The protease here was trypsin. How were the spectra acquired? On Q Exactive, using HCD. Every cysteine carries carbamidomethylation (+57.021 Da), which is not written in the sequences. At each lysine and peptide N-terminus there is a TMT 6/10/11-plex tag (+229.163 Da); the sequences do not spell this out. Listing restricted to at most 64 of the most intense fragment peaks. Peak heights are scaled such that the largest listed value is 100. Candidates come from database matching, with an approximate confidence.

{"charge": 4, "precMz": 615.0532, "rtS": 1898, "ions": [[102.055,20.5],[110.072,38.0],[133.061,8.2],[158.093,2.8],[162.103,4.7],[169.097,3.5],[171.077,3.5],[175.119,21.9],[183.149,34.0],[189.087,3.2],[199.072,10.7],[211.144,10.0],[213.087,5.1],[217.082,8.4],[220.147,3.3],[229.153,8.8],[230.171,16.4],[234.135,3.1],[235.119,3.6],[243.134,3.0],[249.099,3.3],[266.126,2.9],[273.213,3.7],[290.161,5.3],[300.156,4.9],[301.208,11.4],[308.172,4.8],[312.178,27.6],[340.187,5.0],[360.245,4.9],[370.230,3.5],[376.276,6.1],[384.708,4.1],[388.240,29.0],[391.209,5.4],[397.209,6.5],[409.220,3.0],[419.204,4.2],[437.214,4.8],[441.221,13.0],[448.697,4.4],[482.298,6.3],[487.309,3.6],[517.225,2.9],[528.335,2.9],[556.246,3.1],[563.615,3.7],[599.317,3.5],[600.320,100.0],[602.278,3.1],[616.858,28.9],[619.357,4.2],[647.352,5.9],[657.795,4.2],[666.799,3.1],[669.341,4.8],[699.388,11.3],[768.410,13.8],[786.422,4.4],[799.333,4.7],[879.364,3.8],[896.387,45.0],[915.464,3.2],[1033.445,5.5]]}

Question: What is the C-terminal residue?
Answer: R, arginine.

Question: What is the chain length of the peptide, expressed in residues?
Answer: Number of residues: 20.

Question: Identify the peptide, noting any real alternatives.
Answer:
1. ASPDVSEPIEGLHPNEDEHR: 99%

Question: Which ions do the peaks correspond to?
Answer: 600.320 = b(4)+; 896.387 = y(7)+; 110.072 = immonium H; 183.149 = int(PI-CO); 388.240 = b(2)+; 312.178 = y(2)+; 175.119 = y(1)+; 102.055 = immonium E; 230.171 = whole tag; 768.410 = b(6)-H2O+; 441.221 = y(3)+; 301.208 = b(1)+; 699.388 = b(5)+; 199.072 = int(SE-H2O); 211.144 = int(PI); 217.082 = int(SE); 397.209 = int(PIEG); 647.352 = int(PIEGLH); 1033.445 = y(8)+; 213.087 = int(PD); 340.187 = int(EPI); 360.245 = a(2)+; 300.156 = int(IEG); 308.172 = int(GLH); 437.214 = int(EGLH); 799.333 = y(6)+; 786.422 = b(6)+; 448.697 = y(7)++; 657.795 = y(11)-H2O++; 879.364 = y(7)-NH3+; 273.213 = a(1)+; 235.119 = int(HP); 370.230 = b(2)-H2O+; 189.087 = int(SE-CO); 915.464 = b(7)+; 602.278 = y(10)++; 556.246 = y(4)+; 666.799 = y(11)++; 243.134 = int(IE); 517.225 = y(8)++; 158.093 = y(1)-NH3+

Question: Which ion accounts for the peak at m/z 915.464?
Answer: For m/z 915.464, the assignment is b(7)+: the first 7 residues (ASPDVSE), charge 1+.

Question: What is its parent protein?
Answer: Platelet glycoprotein 4 (Cd36, Q08857), residues 349 to 368.